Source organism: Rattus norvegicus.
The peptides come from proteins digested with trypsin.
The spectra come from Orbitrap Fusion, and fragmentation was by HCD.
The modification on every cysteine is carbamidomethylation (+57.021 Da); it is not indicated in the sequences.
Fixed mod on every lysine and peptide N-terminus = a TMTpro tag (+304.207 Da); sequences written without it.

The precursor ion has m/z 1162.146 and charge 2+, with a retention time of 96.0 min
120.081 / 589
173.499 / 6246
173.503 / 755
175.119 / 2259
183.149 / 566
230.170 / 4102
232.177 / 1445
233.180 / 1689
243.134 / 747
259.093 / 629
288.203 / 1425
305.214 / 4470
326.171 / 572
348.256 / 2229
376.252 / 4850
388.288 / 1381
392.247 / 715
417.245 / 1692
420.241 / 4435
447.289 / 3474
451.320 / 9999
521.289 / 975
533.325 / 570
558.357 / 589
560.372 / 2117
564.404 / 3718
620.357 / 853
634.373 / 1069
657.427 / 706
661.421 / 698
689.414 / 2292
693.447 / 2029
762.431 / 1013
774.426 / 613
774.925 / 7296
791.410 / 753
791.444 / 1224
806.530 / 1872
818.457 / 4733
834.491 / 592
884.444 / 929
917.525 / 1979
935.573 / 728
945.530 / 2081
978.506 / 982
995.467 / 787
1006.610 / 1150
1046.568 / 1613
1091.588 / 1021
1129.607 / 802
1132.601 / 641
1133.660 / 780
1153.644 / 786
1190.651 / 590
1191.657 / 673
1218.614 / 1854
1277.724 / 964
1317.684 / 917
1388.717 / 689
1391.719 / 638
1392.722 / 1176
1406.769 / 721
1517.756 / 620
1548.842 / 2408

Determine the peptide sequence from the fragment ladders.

The precursor has m/z 1162.146 and charge 2+, which gives a neutral mass of 2322.277 Da.

Reading the y ions from the C-terminus, with water plus a proton (19.018) as the start:
y1 451.320: +432.302 = K(+304.21)
y2 564.404: +113.084 = L/I
y3 693.447: +129.043 = E
y4 806.530: +113.083 = L/I
y5 935.573: +129.043 = E
y6 1006.610: +71.037 = A
y 1277.724: +271.114 = maybe D + R; order not shown
y 1406.769: +129.045 = E
How far from the last y ion to MH+? 916.52 = a gap (residues unknown)

b ladder (N-terminus first), start = proton (1.007):
b1 376.252: +375.245 = A with the terminal +304.21
b2 447.289: +71.037 = A
b3 560.372: +113.083 = L/I
b4 689.414: +129.042 = E
b5 818.457: +129.043 = E
b6 917.525: +99.068 = V
b7 1046.568: +129.043 = E
b9 1218.614: +172.046 = maybe D + G; order not shown
b10 1317.684: +99.070 = V
b11 1388.717: +71.033 = A
b12 1517.756: +129.039 = E

So far the sequence reads AALEEVE(172.046 Da)VAELELK, with masses in place of the unread parts. L stands for leucine or isoleucine, which have the same mass.

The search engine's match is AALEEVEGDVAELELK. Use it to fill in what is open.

GD weighs 172.048, for the gap of 172.046.
Calculated mass 2322.282 Da; observed 2322.277 Da.

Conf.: very high, 99%
Labelled peaks: 451.320 is y(1), 376.252 is b(1), 818.457 is b(5), 305.214 is cleaved tag, 564.404 is y(2), 447.289 is b(2), 689.414 is b(4), 348.256 is a(1), 560.372 is b(3), 693.447 is y(3), 917.525 is b(6), 806.530 is y(4), 1218.614 is b(9), 1046.568 is b(7), 1006.610 is y(6), 1277.724 is y(9), 1317.684 is b(10), 1153.644 is precursor-NH3++, 243.134 is LE internal, 935.573 is y(5), 1406.769 is y(10), 661.421 is a(4), 1388.717 is b(11), 259.093 is EE internal, 1517.756 is b(12)